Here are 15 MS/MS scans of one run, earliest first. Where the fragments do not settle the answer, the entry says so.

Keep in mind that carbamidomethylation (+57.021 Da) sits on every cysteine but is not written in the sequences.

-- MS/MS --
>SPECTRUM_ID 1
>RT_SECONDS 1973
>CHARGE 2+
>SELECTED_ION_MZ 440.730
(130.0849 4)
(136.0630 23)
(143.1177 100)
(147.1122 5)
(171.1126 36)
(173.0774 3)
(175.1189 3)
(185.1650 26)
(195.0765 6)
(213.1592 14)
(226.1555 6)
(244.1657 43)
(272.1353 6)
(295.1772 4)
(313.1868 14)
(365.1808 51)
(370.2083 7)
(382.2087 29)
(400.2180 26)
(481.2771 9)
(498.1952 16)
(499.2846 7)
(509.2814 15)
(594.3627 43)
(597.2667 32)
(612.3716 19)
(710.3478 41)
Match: AVIVSS[+79.9663]PK, probability 90% / AVIVS[+79.9663]SPK, probability 5%
PTMs: phosphorylation on S6; Intensity explained: 66%; Bond coverage: 5 of 7; Observed mass: 879.445 Da; Residues whose order the peaks leave open: A1-V2, S5-S6
Annotation, assuming the first:
130.0849	y1-NH3
143.1177	a2
147.1122	y1
171.1126	b2
185.1650	internal VI-CO
213.1592	internal VI
226.1555	y2-H2O
244.1657	y2
313.1868	y3-H3PO4
400.2180	y4-H3PO4
498.1952	y4
499.2846	y5-H3PO4
597.2667	y5
612.3716	y6-H3PO4
710.3478	y6

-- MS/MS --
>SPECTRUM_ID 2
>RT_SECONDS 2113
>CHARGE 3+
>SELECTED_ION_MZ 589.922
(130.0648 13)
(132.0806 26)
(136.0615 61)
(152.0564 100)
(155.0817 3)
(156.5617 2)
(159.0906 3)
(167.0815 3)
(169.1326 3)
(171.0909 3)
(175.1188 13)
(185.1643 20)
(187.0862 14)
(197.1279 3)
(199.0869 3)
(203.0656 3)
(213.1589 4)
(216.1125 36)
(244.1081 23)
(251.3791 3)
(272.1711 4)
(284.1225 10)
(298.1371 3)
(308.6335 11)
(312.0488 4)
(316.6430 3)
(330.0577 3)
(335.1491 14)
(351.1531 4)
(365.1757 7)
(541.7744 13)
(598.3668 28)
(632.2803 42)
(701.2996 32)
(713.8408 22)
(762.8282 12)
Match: GWSQEGPVKS[+79.9663]PAECR, probability 90%
PTMs: phosphorylation on S10; Intensity explained: 42%; Bond coverage: 4 of 14; Observed mass: 1766.744 Da; Residues whose order the peaks leave open: G1-W2, S3-S10, P11-E13
Annotation:
159.0906	Imm-W
175.1188	y1
216.1125	a2
244.1081	b2
284.1225	internal EGP
298.1371	internal PAE
316.6430	y5++
335.1491	y2
351.1531	y6-H3PO4++
541.7744	y10-H3PO4++
632.2803	y5
701.2996	y6-H3PO4
713.8408	y13-H3PO4++
762.8282	y13++

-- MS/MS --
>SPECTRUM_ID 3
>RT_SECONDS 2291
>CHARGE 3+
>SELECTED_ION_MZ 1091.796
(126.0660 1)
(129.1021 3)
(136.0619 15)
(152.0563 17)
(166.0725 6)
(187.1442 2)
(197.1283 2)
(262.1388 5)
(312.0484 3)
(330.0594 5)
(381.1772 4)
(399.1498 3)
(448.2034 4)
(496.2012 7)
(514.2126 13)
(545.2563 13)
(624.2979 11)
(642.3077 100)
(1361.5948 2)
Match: ITETGAVKPTGECSGEQS[+79.9663]PDTNYEPPGEDK, probability 30% / IT[+79.9663]ETGAVKPTGECSGEQSPDTNYEPPGEDK, probability 10% / ITETGAVKPTGECS[+79.9663]GEQSPDTNYEPPGEDK, probability 5%
Observed mass: 3272.366 Da
Annotation, assuming the first:
129.1021	y1-H2O
187.1442	a2
197.1283	b2-H2O
262.1388	y2
381.1772	internal EPPG
399.1498	internal PGED
448.2034	y4
496.2012	internal PPGED
545.2563	y5
624.2979	y6-H2O
642.3077	y6
1361.5948	y12

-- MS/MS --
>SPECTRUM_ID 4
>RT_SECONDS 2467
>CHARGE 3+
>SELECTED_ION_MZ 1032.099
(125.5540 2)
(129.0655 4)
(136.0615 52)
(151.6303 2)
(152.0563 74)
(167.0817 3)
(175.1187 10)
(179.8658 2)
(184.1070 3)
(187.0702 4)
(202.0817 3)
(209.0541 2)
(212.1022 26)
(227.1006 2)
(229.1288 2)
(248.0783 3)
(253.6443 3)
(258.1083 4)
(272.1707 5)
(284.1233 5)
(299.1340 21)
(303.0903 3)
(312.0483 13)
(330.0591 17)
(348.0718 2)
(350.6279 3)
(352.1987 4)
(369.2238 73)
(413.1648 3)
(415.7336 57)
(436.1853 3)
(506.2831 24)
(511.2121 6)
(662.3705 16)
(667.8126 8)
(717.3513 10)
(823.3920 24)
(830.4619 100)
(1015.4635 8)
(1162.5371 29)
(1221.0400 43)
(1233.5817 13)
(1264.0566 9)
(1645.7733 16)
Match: AGEPNSPDAEEANS[+79.9663]PDVTAGCDPAGVHPPR, probability 85% / AGEPNS[+79.9663]PDAEEANSPDVTAGCDPAGVHPPR, probability 5%
PTMs: phosphorylation on S14; Intensity explained: 72%; Bond coverage: 13 of 29; Observed mass: 3093.275 Da; Residues whose order the peaks leave open: A1-G2, P4-S14, P15-D16, G20-D22, P23-A24, G25-V26
Annotation, assuming the first:
129.0655	b2
175.1187	y1
184.1070	internal PN-CO
187.0702	internal GE
202.0817	internal NS
212.1022	internal PN
227.1006	internal EP
253.6443	y4++
258.1083	b3
272.1707	y2
284.1233	internal GEP
299.1340	internal PNS
352.1987	y3-NH3
369.2238	y3
413.1648	internal PDAE
415.7336	y8++
506.2831	y4
511.2121	internal PNSPD
662.3705	y6
667.8126	y13++
717.3513	y14++
823.3920	y16++
830.4619	y8
1162.5371	y11
1221.0400	y24-H3PO4++
1233.5817	y12
1645.7733	y16

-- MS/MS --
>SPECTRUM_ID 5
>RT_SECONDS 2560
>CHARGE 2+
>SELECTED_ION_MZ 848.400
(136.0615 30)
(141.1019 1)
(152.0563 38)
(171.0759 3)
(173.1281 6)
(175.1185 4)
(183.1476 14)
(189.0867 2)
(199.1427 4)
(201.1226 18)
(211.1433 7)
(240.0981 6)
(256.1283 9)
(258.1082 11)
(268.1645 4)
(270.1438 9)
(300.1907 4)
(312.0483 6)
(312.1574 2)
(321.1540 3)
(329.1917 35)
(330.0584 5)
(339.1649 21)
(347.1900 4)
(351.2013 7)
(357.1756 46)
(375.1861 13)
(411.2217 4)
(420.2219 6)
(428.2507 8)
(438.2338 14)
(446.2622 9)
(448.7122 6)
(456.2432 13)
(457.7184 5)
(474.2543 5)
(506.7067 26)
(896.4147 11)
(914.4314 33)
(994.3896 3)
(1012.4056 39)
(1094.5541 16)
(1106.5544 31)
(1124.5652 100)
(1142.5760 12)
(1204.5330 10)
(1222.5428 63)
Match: VTSSVPLPSGSTSS[+79.9663]PGR, probability 60% / VTSSVPLPSGS[+79.9663]TSSPGR, probability 10% / VTSSVPLPSGST[+79.9663]SSPGR, probability 5% / VTSSVPLPSGSTS[+79.9663]SPGR, probability 5%
Observed mass: 1694.785 Da
Annotation, assuming the first:
171.0759	internal TS-H2O
173.1281	a2
175.1185	y1
183.1476	internal PL-CO
189.0867	internal TS
201.1226	b2
211.1433	internal PL
270.1438	b3-H2O
329.1917	y3
347.1900	a4
357.1756	b4-H2O
375.1861	b4
446.2622	a5
456.2432	b5-H2O
457.7184	y10-H3PO4++
474.2543	b5
506.7067	y10++
914.4314	y10-H3PO4
994.3896	y10-H2O
1012.4056	y10
1124.5652	y12-H3PO4
1204.5330	y12-H2O
1222.5428	y12

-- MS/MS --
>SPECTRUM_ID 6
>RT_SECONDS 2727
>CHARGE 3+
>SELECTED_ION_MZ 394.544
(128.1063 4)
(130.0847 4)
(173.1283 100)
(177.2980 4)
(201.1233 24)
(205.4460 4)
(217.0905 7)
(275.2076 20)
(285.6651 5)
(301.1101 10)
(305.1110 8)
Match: SLLSLT[+79.9663]PDKK, probability 85% / SLLS[+79.9663]LTPDKK, probability 5%
PTMs: phosphorylation on T6; Intensity explained: 80%; Bond coverage: 2 of 9; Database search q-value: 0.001; Observed mass: 1180.610 Da; Residues whose order the peaks leave open: S1-L2, L3-D8
Annotation, assuming the first:
130.0847	y1-NH3
173.1283	a2
201.1233	b2
275.2076	y2
285.6651	y5-H3PO4++

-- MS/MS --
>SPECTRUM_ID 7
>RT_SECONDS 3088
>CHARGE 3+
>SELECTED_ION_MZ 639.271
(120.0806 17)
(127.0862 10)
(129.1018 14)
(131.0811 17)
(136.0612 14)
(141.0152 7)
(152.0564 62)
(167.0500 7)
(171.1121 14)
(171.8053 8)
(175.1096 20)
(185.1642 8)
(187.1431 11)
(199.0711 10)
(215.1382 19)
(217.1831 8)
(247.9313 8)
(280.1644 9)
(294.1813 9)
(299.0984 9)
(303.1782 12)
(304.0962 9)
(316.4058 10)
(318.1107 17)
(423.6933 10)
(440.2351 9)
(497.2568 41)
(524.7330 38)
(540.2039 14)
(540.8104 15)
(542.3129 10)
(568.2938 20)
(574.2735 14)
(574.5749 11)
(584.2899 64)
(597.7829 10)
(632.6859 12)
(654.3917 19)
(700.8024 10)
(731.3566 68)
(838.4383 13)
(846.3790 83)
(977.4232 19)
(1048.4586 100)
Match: S[+79.9663]ASDNTLVAMDFSGHAGR, probability 45% / SAS[+79.9663]DNTLVAMDFSGHAGR, probability 35% / SASDNT[+79.9663]LVAMDFSGHAGR, probability 15%
Observed mass: 1914.791 Da
Annotation, assuming the first:
120.0806	Imm-F
171.1121	internal VA
187.1431	internal TL-CO
215.1382	internal TL
303.1782	y3
318.1107	internal AMD
423.6933	y8++
440.2351	y4
497.2568	y5
524.7330	y10++
574.2735	y11++
584.2899	y6
731.3566	y7
846.3790	y8
977.4232	y9
1048.4586	y10

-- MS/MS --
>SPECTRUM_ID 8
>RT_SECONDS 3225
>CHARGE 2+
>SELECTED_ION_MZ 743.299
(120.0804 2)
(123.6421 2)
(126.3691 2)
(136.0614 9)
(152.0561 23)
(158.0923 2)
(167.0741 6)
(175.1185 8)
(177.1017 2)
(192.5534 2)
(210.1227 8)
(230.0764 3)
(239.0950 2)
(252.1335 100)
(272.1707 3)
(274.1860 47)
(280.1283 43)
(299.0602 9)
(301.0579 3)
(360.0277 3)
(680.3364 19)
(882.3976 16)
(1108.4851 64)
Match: [+42.0106]-AS[+79.9663]PPESDGFSDVR, probability 90%
PTMs: acetylation on the N-terminus and phosphorylation on S2; Intensity explained: 53%; Bond coverage: 5 of 12; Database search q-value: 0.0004; Observed mass: 1484.583 Da; Residues whose order the peaks leave open: A1-P3, P4-E5, S6-D7, G8-D11
Annotation:
120.0804	Imm-F
158.0923	y1-NH3
175.1185	y1
274.1860	y2
280.1283	b3-H3PO4
680.3364	y6
882.3976	y8
1108.4851	y10

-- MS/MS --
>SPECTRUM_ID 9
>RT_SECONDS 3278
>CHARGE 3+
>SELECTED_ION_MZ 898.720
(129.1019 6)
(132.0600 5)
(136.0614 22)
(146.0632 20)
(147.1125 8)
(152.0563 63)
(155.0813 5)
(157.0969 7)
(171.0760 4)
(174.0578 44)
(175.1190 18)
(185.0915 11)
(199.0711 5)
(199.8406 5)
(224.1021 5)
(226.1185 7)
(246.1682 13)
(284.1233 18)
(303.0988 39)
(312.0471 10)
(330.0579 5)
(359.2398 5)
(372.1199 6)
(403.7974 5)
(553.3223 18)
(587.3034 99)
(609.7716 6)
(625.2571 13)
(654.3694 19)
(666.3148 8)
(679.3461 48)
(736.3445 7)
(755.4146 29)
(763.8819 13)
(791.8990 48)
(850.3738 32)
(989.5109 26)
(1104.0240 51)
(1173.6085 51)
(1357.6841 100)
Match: [+42.0106]-MESPGESGAGS[+79.9663]PGAPSPSSFTTGHLAR, probability 65% / [+42.0106]-MESPGES[+79.9663]GAGSPGAPSPSSFTTGHLAR, probability 20%
Observed mass: 2693.138 Da
Annotation, assuming the first:
146.0632	a1
155.0813	internal PG
157.0969	internal SP-CO
174.0578	b1
175.1190	y1
185.0915	internal SP
226.1185	internal PGA
284.1233	internal PGE
303.0988	b2
359.2398	y3
372.1199	b3-H2O
553.3223	y5
587.3034	y11++
654.3694	y6
679.3461	y13++
755.4146	y7
791.8990	y16++
989.5109	y9
1104.0240	y24-H3PO4++
1173.6085	y11
1357.6841	y13

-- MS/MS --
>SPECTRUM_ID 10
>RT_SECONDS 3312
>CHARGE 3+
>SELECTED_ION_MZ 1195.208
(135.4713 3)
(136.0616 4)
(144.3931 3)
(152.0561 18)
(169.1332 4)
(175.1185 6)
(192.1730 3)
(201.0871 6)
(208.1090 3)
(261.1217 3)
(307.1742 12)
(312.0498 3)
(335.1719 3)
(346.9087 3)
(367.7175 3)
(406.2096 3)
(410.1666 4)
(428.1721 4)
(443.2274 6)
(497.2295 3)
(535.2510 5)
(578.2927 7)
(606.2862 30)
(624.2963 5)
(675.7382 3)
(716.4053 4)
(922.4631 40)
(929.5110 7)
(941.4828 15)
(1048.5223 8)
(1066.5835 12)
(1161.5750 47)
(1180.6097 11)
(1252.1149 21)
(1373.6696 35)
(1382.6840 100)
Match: AEASS[+79.9663]PVPYLS[+79.9663]PETNPASSTSAVNHNVNLTNVR, probability 65% / AEAS[+79.9663]SPVPYLS[+79.9663]PETNPASSTSAVNHNVNLTNVR, probability 20%
Observed mass: 3582.602 Da
Annotation, assuming the first:
175.1185	y1
201.0871	b2
261.1217	internal PY
428.1721	b5-H3PO4
443.2274	internal NLTN
624.2963	b7-H3PO4
716.4053	y6
929.5110	y8
1048.5223	y20++
1066.5835	y9
1161.5750	y22++
1180.6097	y10
1382.6840	y26-H3PO4++

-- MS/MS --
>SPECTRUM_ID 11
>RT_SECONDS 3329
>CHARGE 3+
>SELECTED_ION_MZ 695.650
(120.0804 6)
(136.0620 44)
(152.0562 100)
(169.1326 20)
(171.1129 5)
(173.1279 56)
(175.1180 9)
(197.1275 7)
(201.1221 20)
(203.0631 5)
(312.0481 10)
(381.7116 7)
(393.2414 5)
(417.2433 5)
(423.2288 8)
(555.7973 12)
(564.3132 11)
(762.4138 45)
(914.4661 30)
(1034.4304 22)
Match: TVDSQGPTPVCT[+79.9663]PTFLER, probability 70% / TVDSQGPT[+79.9663]PVCTPTFLER, probability 15%
Observed mass: 2083.928 Da
Annotation, assuming the first:
120.0804	Imm-F
173.1279	a2
175.1180	y1
201.1221	b2
381.7116	y6++
417.2433	y3
423.2288	y7-H3PO4++
564.3132	y4
762.4138	y6

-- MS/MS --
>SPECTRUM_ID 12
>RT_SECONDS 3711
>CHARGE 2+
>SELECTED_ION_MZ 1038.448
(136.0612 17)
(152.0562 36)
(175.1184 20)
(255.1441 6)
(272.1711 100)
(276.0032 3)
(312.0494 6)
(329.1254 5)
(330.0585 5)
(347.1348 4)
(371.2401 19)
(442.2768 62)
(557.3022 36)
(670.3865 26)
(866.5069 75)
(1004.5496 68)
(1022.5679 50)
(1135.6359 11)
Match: AGMSSNQS[+79.9663]ISS[+79.9663]PVLDAVPR, probability 50% / AGMSS[+79.9663]NQSISS[+79.9663]PVLDAVPR, probability 20% / AGMS[+79.9663]SNQSISS[+79.9663]PVLDAVPR, probability 20%
Observed mass: 2074.881 Da
Annotation, assuming the first:
175.1184	y1
255.1441	y2-NH3
272.1711	y2
329.1254	b4-H2O
347.1348	b4
371.2401	y3
442.2768	y4
557.3022	y5
670.3865	y6
866.5069	y8
1022.5679	y10-H3PO4
1135.6359	y11-H3PO4

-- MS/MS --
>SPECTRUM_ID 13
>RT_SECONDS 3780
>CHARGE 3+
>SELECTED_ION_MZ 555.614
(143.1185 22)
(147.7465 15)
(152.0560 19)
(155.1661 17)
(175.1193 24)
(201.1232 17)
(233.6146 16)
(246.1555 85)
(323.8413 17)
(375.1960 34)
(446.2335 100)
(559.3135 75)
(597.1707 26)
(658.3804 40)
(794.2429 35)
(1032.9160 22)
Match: GLLTDS[+79.9663]PAATVLAEAR, probability 75% / GLLT[+79.9663]DSPAATVLAEAR, probability 10%
Observed mass: 1663.820 Da
Annotation, assuming the first:
143.1185	a2
175.1193	y1
201.1232	internal TV
246.1555	y2
375.1960	y3
446.2335	y4
559.3135	y5
658.3804	y6

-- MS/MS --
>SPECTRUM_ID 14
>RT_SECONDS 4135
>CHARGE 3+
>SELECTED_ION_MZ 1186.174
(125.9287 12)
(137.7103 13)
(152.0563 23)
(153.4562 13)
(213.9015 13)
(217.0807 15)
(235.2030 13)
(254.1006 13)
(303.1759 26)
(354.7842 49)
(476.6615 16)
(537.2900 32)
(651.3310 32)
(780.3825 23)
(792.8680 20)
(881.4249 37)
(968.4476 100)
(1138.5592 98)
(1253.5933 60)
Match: LS[+79.9663]EAACEDEDSASEGLGELFLDGLSTENPHGAR, probability 35% / LSEAACEDEDSAS[+79.9663]EGLGELFLDGLSTENPHGAR, probability 25% / LSEAACEDEDS[+79.9663]ASEGLGELFLDGLSTENPHGAR, probability 25%
Observed mass: 3555.500 Da
Annotation, assuming the first:
217.0807	internal SE
303.1759	y3
537.2900	y5
651.3310	y6
780.3825	y7
881.4249	y8
968.4476	y9
1138.5592	y11
1253.5933	y12

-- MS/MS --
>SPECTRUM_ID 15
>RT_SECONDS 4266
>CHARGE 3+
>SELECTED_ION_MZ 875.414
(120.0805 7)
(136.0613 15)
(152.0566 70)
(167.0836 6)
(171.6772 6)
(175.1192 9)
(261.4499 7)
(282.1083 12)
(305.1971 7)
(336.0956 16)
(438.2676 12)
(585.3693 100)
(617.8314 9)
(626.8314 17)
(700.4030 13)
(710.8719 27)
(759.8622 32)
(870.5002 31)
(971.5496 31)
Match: FLQTEDSWVPAS[+79.9663]PDTGLDPLTVR, probability 90%
PTMs: phosphorylation on S12; Intensity explained: 66%; Bond coverage: 6 of 22; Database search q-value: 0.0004; Observed mass: 2623.220 Da; Residues whose order the peaks leave open: F1-V9, P10-D14, G16-L17, P19-V22
Annotation:
120.0805	Imm-F
175.1192	y1
336.0956	internal PAS[+79.9663]
585.3693	y5
626.8314	y12-H3PO4++
700.4030	y6
710.8719	y14-H3PO4++
759.8622	y14++
870.5002	y8
971.5496	y9

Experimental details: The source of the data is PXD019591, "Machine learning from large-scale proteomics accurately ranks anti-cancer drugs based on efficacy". Organism(s): Homo sapiens. Enzymatic digestion was performed using trypsin. The instrument in this experiment was Q Exactive Plus.